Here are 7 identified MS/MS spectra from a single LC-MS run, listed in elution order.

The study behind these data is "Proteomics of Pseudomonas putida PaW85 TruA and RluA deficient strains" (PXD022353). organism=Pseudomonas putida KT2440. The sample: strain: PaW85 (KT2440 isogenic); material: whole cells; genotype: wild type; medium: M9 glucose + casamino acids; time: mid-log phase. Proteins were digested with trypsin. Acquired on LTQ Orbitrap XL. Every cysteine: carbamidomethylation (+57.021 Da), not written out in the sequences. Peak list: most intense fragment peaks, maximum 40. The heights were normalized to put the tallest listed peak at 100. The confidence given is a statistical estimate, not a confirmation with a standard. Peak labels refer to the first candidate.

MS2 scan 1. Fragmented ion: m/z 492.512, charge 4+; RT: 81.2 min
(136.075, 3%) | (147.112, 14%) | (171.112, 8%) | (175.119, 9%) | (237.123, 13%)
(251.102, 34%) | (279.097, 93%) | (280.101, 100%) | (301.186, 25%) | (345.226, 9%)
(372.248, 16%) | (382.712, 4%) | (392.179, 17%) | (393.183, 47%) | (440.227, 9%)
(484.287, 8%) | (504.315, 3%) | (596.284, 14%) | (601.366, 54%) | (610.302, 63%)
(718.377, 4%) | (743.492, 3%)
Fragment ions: 610.302 b12 2+, 601.366 y6, 301.186 y6 2+, 596.284 b6, 147.112 y1, 440.227 b9 2+, 504.315 y5
Proposed peptides: {"TSGGRHPVSPWGFPTKGAK": "90%"}
Molecular formula: C89H135N27O24
Theoretical neutral mass: 1966.0173 Da
Bond coverage: 6 of 18
Taxon: Pseudomonas putida

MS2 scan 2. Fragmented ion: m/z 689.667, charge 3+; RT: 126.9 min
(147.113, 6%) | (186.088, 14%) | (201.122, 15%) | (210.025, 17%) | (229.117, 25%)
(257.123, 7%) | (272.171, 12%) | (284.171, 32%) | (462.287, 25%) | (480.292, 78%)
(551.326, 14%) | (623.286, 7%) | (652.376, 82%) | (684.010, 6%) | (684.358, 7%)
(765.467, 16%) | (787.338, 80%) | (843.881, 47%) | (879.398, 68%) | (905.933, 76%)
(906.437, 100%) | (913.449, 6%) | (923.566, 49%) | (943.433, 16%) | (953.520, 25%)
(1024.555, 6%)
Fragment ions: 906.437 y17 2+ isotope, 652.376 y6, 480.292 y4, 905.933 y17 2+, 284.171 y2, 229.117 int LD, 953.520 y9, 765.467 y7, 201.122 int LD-CO, 551.326 y5, 186.088 int GQ, 257.123 b3, 1024.555 y10, 147.113 y1
Proposed peptides: {"AGQGCLDGHFAGMITAPVHK": "90%"}
Molecular formula: C89H139N27O26S2
Theoretical neutral mass: 2065.9826 Da
Bond coverage: 9 of 19
Taxon: Pseudomonas putida

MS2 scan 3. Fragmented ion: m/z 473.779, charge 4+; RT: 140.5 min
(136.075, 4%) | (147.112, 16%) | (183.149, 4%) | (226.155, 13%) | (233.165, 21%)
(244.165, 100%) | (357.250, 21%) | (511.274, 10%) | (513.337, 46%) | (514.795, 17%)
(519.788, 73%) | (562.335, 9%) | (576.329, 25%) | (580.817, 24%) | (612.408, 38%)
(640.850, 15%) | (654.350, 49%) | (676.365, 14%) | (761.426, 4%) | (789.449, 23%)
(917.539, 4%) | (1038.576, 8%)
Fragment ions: 244.165 y2, 519.788 b9 2+, 513.337 y5, 612.408 y6, 576.329 b10 2+, 357.250 y3, 147.112 y1, 640.850 b11 2+, 226.155 y2-H2O, 511.274 b9-NH3 2+, 1038.576 b9
Proposed peptides: {"DNKTVRPLNIEVGVLPK": "90%"}
Molecular formula: C84H146N24O25
Theoretical neutral mass: 1891.0891 Da
Bond coverage: 7 of 16
Taxon: Pseudomonas putida

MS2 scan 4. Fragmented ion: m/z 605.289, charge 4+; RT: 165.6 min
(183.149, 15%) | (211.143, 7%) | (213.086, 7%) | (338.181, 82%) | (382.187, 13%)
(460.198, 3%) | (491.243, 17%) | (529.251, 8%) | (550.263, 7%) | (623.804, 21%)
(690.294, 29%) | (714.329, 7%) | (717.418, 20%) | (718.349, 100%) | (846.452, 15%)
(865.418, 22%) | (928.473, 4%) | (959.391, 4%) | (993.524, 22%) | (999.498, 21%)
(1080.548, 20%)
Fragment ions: 718.349 y6, 338.181 y2, 690.294 b6-NH3, 865.418 y7, 623.804 y10 2+, 382.187 int PFH, 529.251 int PFHF, 550.263 y4, 213.086 int DP, 959.391 b9-NH3, 460.198 b8 2+
Proposed peptides: {"QFMKGDPDGPVPFHFPAPDYR": "90%"}
Molecular formula: C113H156N28O30S
Theoretical neutral mass: 2417.1263 Da
Bond coverage: 6 of 20
Taxon: Pseudomonas putida

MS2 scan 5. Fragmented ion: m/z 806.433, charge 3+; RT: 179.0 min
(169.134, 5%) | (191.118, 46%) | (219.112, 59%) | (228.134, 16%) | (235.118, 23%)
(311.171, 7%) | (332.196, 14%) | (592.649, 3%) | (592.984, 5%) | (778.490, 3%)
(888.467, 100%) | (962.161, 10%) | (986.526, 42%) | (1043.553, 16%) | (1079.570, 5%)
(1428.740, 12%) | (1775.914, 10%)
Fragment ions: 888.467 y16 2+, 219.112 b2, 191.118 a2, 986.526 y18 2+, 235.118 int PH, 228.134 int IN, 1043.553 y19 2+, 332.196 b3, 1428.740 y13, 1775.914 y16, 311.171 int NPV, 1079.570 y10
Proposed peptides: {"AFINPVPHLSYVEGDKGVSFLK": "90%"}
Molecular formula: C114H173N27O31
Theoretical neutral mass: 2416.2791 Da
Bond coverage: 6 of 21
Taxon: Pseudomonas putida

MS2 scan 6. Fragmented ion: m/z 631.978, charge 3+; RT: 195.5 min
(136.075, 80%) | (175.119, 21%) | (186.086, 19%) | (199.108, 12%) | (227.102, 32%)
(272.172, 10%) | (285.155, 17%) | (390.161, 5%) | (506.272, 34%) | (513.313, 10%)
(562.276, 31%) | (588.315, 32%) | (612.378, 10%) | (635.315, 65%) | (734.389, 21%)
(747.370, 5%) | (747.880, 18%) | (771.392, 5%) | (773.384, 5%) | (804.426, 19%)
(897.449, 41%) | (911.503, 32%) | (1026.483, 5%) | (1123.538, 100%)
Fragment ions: 1123.538 y9, 136.075 Y immonium, 635.315 y5, 897.449 y7, 506.272 y4, 227.102 int PE, 562.276 y9 2+, 175.119 y1, 734.389 y6, 186.086 int GQ, 285.155 int VGQ, 199.108 int PE-CO, 1026.483 y8, 771.392 b9
Proposed peptides: {"GMGAAVGQVPEYVEMVTR": "90%"}
Molecular formula: C81H132N22O26S2
Theoretical neutral mass: 1892.9125 Da
Bond coverage: 7 of 17
Taxon: Pseudomonas putida

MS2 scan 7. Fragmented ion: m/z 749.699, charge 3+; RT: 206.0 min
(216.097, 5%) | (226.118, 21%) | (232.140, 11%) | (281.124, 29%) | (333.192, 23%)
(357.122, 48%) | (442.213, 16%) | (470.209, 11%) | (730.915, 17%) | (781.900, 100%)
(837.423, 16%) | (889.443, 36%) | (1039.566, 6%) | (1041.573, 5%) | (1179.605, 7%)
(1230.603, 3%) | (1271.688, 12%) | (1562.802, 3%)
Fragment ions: 781.900 y13 2+, 357.122 b3, 889.443 y15 2+, 333.192 y2, 226.118 int QP, 442.213 a4, 837.423 y14-NH3 2+, 470.209 b4, 1179.605 y9, 216.097 y3-NH3 2+, 1562.802 y13
Proposed peptides: {"(pyro)-QNMISQPSQASEVIFRDWK": "90%"}
Molecular formula: C99H151N27O31S
Theoretical neutral mass: 2246.0790 Da
Bond coverage: 5 of 18
Taxon: Pseudomonas putida